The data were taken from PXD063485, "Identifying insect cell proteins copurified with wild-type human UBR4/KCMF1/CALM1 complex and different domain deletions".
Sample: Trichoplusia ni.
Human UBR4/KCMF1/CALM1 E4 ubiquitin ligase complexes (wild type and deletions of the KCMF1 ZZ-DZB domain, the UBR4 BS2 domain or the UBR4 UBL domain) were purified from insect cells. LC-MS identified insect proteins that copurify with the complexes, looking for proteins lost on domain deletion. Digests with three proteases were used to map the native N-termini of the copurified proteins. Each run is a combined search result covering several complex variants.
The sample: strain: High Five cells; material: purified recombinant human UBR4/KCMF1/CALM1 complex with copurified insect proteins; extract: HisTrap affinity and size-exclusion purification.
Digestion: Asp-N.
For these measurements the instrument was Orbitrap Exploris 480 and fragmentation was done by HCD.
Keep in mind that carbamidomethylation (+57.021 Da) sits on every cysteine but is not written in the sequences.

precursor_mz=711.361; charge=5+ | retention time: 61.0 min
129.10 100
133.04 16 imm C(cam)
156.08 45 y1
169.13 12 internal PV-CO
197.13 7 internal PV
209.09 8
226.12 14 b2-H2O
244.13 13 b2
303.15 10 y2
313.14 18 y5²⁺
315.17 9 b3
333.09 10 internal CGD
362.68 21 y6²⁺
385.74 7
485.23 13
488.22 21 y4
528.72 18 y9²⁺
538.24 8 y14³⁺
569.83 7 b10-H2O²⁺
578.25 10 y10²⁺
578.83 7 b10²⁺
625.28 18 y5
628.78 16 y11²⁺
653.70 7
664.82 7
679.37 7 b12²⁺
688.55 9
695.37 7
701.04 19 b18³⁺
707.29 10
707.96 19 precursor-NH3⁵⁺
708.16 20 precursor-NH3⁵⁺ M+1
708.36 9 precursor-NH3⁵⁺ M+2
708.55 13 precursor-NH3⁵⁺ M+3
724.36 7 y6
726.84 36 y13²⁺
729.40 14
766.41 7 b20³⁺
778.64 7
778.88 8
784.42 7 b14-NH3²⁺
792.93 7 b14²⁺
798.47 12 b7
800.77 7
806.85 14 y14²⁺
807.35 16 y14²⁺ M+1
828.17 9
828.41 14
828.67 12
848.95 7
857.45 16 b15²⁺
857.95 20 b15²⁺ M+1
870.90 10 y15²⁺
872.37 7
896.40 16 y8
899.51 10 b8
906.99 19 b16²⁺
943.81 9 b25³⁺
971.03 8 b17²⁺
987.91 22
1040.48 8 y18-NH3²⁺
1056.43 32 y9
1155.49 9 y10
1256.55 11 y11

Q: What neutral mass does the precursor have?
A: 3551.769 Da; that is (m/z − 1.00728) times 5.

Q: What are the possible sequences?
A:
1. DKAKEILTKESNVQEVKCPVTVCGDVHGQFH	0.99

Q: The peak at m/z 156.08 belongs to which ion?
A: The peak at m/z 156.08 belongs to y1, i.e. the last residue (H), charge 1+.

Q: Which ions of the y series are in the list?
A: y1, y2, y4, y5, y6, y8, y9, y10, y11, y13, y14 and y15.

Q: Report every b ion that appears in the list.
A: b2, b3, b7, b8, b10, b12, b14, b15, b16, b17, b18, b20 and b25.